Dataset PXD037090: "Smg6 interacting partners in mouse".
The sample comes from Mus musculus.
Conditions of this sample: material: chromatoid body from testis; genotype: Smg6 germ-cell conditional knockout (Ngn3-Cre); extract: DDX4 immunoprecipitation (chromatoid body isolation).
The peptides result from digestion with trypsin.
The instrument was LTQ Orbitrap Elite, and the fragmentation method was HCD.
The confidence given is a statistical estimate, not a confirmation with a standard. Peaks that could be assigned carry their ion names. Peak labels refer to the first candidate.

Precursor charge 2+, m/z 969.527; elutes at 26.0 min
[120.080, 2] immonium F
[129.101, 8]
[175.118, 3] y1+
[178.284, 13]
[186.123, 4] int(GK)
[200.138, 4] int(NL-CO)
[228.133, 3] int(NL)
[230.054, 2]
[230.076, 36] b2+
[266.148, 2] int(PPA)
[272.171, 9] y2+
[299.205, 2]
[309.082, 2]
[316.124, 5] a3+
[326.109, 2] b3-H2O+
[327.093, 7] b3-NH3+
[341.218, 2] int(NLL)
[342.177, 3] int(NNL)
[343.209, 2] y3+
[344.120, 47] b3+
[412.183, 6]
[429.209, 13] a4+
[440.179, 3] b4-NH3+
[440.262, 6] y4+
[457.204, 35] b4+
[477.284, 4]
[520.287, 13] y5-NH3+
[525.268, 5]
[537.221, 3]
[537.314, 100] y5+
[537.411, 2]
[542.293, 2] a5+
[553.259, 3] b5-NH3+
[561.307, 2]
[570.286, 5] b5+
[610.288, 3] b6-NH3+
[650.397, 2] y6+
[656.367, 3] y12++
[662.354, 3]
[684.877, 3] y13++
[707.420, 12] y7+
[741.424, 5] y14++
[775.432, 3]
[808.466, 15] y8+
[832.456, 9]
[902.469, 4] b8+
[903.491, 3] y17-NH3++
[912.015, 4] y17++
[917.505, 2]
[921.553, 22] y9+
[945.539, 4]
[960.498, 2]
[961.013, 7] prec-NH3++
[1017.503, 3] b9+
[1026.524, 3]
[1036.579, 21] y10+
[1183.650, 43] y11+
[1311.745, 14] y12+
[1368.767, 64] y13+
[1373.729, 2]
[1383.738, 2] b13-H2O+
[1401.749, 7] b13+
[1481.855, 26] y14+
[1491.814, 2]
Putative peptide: DNNLLGKFDLTGIPPAPR
Conf.: very strong
Precursor neutral mass: 1937.039 Da
Order taken from the database: none